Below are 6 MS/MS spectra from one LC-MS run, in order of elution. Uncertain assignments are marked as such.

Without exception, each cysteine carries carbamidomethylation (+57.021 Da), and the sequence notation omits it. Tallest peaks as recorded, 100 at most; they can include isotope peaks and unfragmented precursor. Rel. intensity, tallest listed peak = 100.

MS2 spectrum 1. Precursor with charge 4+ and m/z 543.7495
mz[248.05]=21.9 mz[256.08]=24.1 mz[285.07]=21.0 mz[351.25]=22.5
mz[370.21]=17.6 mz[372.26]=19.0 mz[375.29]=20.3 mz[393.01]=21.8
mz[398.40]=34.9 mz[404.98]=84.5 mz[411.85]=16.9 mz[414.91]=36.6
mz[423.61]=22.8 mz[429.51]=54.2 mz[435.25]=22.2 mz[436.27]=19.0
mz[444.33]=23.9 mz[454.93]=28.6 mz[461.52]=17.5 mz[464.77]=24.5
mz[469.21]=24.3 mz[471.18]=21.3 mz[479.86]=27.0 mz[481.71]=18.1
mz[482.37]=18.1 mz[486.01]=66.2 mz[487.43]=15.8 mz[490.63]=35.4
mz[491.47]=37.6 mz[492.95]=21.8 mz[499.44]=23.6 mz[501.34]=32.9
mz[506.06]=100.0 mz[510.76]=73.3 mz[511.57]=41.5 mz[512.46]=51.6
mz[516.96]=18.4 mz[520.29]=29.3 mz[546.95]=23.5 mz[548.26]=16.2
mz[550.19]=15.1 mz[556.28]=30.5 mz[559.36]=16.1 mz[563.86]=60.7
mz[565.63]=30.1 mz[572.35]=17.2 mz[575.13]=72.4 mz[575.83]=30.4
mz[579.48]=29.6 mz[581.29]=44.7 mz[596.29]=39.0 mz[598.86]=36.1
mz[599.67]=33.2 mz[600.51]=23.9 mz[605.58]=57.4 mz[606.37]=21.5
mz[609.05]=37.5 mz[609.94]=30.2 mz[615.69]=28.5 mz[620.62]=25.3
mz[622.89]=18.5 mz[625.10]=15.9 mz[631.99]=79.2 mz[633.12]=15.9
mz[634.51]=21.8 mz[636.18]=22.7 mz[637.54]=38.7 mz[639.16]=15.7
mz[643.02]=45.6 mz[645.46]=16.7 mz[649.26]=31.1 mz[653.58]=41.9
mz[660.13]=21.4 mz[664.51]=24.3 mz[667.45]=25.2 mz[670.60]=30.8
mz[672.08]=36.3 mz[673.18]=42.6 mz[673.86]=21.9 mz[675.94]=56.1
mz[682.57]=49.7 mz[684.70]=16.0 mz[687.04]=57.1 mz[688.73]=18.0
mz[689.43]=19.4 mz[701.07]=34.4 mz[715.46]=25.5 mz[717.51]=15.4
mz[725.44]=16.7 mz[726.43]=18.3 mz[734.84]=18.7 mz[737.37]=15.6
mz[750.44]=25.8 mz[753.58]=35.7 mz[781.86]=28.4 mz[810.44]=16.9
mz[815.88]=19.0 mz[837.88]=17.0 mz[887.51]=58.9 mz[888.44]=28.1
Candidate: [Formyl]-WDTNKVDHHTDKYENNK
Conf.: 0.75
Other candidates: WDT[Formyl]NKVDHHTDKYENNK (prob. 0.05); WDTNK[Formyl]VDHHTDKYENNK (prob. 0.05)
Observed mass: 2170.969 Da
Explained peaks (best match):
375.29: y3
444.33: b7^2
575.13: y9^2
581.29: b9^2 or y14^3
631.99: b10^2
653.58: y16^3
667.45: y5
673.18: b5
689.43: b11^2
701.07: y11^2
750.44: y12^2
753.58: b12^2
887.51: b7
888.44: b7+i

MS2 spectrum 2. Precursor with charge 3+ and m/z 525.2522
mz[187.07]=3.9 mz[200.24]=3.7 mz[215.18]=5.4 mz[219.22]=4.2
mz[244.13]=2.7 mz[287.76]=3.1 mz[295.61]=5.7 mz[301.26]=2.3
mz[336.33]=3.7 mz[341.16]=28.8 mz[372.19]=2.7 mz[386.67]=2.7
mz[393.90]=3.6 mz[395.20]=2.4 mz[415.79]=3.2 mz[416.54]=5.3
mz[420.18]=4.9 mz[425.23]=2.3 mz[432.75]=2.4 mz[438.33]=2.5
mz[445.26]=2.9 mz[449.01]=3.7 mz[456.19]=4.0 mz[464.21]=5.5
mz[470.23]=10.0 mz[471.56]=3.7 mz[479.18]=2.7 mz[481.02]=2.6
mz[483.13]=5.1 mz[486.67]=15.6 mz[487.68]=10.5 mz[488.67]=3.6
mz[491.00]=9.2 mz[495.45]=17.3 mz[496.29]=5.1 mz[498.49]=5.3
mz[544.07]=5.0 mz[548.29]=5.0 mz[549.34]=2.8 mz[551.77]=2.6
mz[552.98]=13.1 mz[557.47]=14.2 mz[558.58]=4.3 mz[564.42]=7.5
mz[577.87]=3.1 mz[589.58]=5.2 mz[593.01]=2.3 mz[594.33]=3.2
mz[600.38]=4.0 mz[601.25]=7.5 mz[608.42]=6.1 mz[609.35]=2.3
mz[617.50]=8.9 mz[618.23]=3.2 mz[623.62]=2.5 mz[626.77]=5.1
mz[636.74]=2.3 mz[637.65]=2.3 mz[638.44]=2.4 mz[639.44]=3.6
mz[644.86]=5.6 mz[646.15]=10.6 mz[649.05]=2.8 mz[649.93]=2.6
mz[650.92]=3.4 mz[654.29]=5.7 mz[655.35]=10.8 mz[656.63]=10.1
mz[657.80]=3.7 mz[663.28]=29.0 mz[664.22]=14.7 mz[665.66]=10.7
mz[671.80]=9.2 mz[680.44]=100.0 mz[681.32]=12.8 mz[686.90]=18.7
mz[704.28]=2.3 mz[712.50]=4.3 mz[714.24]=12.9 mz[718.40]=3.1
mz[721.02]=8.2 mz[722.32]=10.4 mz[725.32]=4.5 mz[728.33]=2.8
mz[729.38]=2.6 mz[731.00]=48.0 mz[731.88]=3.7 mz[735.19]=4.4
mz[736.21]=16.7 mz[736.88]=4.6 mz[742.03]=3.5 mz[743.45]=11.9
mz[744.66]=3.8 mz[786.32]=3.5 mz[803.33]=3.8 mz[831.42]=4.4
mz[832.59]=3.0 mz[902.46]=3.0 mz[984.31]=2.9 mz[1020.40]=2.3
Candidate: ITCRN[Deamidated]GQWSEPPK
Conf.: 0.85
Other candidates: none in contention
Molecular formula: C67H104N20O22S; Backbone bonds with an ion: 9 of 12; Observed mass: 1572.735 Da
Explained peaks:
215.18: b2
244.13: y2
341.16: y3
470.23: y4
552.98: b9^2
557.47: y5
558.58: y5+i
617.50: b10^2
646.15: b5
665.66: b11^2
680.44: y11^2
714.24: b12^2
731.00: y12^2
743.45: y6
831.42: b7
832.59: b7+i

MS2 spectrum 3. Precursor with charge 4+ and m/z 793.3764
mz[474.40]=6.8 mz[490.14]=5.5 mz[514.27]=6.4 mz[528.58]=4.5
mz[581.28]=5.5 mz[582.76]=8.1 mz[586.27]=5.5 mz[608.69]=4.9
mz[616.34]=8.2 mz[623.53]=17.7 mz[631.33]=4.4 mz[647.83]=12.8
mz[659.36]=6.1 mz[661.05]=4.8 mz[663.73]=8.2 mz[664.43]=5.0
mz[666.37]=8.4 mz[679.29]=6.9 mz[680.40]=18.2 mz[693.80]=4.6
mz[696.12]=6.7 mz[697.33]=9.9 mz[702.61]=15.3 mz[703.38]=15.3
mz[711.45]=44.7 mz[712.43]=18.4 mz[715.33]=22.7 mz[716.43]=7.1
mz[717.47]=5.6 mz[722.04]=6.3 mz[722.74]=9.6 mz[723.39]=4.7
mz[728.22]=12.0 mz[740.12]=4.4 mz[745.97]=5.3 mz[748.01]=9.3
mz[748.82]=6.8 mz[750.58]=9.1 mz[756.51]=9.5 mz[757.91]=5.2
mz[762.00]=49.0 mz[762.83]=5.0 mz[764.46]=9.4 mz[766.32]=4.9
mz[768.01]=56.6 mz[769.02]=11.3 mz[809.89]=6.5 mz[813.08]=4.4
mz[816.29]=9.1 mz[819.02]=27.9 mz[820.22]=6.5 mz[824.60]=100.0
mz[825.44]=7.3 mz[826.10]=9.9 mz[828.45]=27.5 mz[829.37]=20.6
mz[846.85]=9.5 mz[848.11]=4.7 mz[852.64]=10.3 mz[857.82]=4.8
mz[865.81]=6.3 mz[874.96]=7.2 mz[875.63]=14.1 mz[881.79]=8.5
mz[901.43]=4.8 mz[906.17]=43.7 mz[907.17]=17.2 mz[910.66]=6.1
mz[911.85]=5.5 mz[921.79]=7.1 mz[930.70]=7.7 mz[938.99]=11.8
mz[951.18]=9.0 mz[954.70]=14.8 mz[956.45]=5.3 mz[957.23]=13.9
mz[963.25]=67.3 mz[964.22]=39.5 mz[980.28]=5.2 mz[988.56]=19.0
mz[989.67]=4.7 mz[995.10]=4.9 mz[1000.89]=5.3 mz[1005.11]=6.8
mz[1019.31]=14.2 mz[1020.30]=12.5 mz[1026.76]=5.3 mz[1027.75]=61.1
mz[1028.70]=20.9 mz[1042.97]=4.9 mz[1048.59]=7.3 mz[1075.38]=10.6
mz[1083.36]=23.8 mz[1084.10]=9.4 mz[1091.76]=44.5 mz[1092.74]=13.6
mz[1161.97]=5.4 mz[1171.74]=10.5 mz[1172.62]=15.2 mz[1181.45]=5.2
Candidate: DGEKVSVLCQENYLIQEGEEITCKDGR as its M+1 isotope
Conf.: 0.90
Other candidates: none in contention
Molecular formula: C131H213N37O50S2; Backbone bonds with an ion: 11 of 26; Observed mass: 3169.476 Da (M+1 peak)
Explained peaks:
616.34: b6
623.53: b11^2
680.40: b12^2
697.33: b7-H2O
711.45: y12^2
715.33: b7
716.43: b7+i
728.22: y18^3
762.00: b13^2
768.01: y13^2
824.60: y14^2
828.45: b8
906.17: y15^2
938.99: b16^2
963.25: y16^2
988.56: b9
989.67: b9+i
1027.75: y17^2
1091.76: y18^2
1171.74: y19^2

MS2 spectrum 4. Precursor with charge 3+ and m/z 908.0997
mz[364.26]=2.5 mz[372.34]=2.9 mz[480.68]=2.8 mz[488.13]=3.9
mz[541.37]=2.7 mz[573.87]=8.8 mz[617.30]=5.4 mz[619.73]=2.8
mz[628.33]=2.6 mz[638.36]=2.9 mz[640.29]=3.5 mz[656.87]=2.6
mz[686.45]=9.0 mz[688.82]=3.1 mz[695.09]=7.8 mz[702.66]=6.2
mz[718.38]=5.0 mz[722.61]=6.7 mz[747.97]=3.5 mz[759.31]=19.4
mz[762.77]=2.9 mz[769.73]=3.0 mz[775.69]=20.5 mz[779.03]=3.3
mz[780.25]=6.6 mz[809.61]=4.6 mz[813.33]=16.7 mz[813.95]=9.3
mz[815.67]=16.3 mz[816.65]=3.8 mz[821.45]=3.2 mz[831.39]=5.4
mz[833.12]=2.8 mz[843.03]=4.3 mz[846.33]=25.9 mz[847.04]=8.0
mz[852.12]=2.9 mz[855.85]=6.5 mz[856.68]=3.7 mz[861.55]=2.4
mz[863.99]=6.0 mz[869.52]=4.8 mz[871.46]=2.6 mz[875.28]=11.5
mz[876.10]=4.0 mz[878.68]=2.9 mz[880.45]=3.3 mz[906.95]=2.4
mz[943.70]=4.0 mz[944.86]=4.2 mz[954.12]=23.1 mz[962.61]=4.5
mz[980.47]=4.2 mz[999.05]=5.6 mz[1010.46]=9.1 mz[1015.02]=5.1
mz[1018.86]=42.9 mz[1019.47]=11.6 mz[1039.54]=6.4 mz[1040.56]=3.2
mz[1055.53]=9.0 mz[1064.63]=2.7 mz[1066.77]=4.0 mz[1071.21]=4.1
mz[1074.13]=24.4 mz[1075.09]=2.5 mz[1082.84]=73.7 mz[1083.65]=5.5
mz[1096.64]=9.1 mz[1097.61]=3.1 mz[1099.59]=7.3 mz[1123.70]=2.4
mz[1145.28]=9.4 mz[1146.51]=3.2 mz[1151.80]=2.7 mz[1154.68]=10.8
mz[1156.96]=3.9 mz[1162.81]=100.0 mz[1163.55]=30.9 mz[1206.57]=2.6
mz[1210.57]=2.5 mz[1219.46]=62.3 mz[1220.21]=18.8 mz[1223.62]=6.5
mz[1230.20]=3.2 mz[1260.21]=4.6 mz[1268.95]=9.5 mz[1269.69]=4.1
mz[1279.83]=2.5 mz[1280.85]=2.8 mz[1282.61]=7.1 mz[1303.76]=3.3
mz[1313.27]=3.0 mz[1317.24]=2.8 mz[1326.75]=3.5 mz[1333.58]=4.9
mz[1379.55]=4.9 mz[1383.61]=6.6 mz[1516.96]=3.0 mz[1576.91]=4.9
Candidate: VSVLCQENYLIQEGEEITCKD[Dehydrated]GR
Conf.: 0.75
Other candidates: VSVLCQENYLIQEGEEIT[Dehydrated]CKDGR (prob. 0.15)
Observed mass: 2721.277 Da
Explained peaks (best match):
573.87: y10^2
617.30: y5
638.36: y11^2
718.38: y6
759.31: y13^2
775.69: y19^3
813.33: y20^3 or y7-H2O
815.67: y14^2
831.39: y7
846.33: y21^3
875.28: y22^3
954.12: y16^2
1018.86: y17^2
1082.84: y18^2
1162.81: y19^2
1206.57: b10
1219.46: y20^2
1268.95: y21^2
1576.91: b13

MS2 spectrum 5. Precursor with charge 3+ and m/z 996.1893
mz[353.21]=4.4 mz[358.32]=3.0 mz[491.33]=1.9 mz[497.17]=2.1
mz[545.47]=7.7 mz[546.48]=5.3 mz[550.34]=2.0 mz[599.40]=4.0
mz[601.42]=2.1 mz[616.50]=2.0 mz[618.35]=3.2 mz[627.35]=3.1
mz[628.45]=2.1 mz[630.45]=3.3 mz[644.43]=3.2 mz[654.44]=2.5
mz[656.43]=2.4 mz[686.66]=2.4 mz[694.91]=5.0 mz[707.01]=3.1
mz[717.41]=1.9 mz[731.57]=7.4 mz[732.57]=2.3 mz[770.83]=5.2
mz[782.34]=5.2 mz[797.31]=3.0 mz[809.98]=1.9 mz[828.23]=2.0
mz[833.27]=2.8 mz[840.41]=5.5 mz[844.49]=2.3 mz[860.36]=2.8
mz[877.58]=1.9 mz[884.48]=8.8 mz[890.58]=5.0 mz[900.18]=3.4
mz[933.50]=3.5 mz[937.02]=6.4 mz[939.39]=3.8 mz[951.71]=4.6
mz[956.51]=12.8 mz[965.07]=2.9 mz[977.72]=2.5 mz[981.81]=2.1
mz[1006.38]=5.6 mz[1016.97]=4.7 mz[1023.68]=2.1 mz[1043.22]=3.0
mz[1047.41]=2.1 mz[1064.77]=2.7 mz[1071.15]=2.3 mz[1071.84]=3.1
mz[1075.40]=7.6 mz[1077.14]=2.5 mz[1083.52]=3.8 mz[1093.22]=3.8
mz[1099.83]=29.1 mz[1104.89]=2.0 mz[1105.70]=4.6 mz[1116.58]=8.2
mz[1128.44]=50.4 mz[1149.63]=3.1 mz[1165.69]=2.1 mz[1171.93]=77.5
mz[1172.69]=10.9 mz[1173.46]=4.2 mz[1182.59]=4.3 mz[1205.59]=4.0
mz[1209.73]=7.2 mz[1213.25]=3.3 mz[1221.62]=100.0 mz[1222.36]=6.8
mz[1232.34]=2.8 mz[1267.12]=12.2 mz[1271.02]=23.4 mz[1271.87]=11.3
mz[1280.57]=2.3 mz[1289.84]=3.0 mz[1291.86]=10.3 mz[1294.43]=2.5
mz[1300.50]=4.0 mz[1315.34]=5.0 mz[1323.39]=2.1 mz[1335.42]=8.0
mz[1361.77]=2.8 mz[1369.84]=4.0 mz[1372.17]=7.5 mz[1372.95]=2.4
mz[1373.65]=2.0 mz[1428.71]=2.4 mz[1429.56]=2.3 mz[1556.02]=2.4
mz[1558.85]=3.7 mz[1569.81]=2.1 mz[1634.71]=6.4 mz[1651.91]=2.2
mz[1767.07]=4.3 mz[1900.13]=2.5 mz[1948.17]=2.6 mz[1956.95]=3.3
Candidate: GLFQVVSGGMVLQLQ[Deamidated]QGDQVWVEKDPK
Conf.: 0.40
Other candidates: GLFQVVSGGMVLQ[Deamidated]LQQGDQVWVEKDPK (prob. 0.30); GLFQVVSGGMVLQLQQGDQ[Deamidated]VWVEKDPK (prob. 0.10)
Observed mass: 2985.546 Da
Explained peaks (best match):
545.47: b5
627.35: b6-NH3
644.43: b6
731.57: b7
732.57: b7+i
884.48: y7-NH3
900.18: y15^2
956.51: y16^2
1099.83: y19^2
1128.44: y9 or y20^2
1171.93: y21^2
1221.62: y22^2
1271.02: y23^2
1335.42: y24^2
1372.17: b25^2
1428.71: y12
1429.56: y12+i
1558.85: b15

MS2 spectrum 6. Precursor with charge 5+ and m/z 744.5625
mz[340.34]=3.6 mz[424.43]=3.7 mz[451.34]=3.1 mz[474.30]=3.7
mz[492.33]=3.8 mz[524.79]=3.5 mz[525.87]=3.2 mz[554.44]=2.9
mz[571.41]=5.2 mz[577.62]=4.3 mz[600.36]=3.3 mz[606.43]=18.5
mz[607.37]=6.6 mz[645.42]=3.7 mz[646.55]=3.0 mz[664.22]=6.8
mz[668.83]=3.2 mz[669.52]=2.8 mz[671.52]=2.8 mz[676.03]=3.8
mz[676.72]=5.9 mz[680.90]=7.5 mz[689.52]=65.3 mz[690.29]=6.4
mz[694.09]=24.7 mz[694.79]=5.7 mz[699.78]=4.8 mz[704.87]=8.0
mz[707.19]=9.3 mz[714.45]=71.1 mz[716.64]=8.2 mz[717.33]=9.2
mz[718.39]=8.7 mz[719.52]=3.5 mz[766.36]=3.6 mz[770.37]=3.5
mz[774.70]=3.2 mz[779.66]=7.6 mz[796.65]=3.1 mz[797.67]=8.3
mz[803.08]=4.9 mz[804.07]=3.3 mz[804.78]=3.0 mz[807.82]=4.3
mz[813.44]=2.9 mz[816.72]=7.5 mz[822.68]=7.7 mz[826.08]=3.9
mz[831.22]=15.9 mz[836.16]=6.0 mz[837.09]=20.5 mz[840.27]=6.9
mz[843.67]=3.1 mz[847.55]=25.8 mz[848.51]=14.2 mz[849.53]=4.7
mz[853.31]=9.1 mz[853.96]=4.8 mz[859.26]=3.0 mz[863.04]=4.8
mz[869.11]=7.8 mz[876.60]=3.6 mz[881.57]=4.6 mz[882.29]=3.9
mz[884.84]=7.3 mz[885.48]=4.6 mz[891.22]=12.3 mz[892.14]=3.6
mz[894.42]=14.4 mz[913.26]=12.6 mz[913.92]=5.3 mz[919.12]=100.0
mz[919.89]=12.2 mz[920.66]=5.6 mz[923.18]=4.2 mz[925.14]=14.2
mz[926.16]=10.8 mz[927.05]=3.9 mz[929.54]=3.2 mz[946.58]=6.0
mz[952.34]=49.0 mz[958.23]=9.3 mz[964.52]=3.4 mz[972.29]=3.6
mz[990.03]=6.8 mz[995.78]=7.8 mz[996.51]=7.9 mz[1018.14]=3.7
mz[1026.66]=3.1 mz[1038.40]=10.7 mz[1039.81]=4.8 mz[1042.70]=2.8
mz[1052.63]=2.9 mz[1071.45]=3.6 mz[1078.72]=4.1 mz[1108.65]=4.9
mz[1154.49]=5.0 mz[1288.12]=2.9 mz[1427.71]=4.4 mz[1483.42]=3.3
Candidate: TPGIWLLHCHVTDHIHAGMETTYTVLQNEDTK as its M+1 isotope
Conf.: 0.35
Other candidates: none in contention
Observed mass: 3717.776 Da (M+1 peak)
Explained peaks:
492.33: y4
606.43: y5
607.37: y5+i
707.19: y12^2
717.33: y6-NH3
837.09: y14^2 or b22^3
847.55: y7
848.51: y7+i
891.22: b15^2 or b23^3
919.12: b24-H2O^3
925.14: b24^3
946.58: y8
958.23: b25^3
1038.40: b27^3

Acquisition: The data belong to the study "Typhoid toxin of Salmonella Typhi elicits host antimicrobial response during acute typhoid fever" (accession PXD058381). Sample from Homo sapiens. Plasma proteomics of human participants challenged with wild-type toxigenic or toxin-negative Salmonella Typhi, compared with uninfected baseline samples. The study asks which host proteins are released in response to typhoid toxin during bacteraemia. Experimental condition: material: blood plasma, immunodepleted of 14 abundant proteins. Proteolytic enzyme: trypsin. MS/MS on LTQ Orbitrap Elite, fragmentation by CID. Fragments were measured at unit resolution, so match them within 0.5 m/z.